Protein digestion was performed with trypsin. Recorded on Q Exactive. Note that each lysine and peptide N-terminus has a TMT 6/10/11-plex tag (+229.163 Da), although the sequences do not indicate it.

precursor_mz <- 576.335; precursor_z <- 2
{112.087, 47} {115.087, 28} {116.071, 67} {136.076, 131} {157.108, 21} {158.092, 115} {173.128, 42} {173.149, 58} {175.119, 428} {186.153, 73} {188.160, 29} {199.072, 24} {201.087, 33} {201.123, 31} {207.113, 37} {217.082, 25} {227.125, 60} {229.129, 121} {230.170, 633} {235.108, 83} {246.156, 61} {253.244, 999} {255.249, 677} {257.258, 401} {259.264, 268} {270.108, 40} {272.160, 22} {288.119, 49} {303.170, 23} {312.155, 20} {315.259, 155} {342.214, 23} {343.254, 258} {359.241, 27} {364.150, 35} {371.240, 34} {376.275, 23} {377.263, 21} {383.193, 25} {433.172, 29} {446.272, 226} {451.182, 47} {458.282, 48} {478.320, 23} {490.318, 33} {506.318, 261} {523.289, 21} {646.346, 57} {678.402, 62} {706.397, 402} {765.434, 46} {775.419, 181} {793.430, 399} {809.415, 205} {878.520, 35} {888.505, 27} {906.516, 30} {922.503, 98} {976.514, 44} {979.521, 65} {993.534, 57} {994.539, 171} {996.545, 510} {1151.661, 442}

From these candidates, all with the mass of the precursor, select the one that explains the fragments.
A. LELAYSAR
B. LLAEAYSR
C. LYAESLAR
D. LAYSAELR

C; LYAESLAR.

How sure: 0.99
Labelled peaks:
175.119: y1
246.156: y2
359.241: y3
446.272: y4
646.346: y6
809.415: y7
343.254: b1
506.318: b2
706.397: b4
793.430: b5
906.516: b6
157.108: y1-H2O
158.092: y1-NH3
229.129: y2-NH3
342.214: y3-NH3
775.419: b5-H2O
888.505: b6-H2O
315.259: a1
478.320: a2
678.402: a4
765.434: a5
878.520: a6
1151.661: precursor
270.108: int. AES-H2O
272.160: int. SLA
288.119: int. AES
364.150: int. YAE
451.182: int. YAES
112.087: imm R-NH3
136.076: imm Y
230.170: intact tag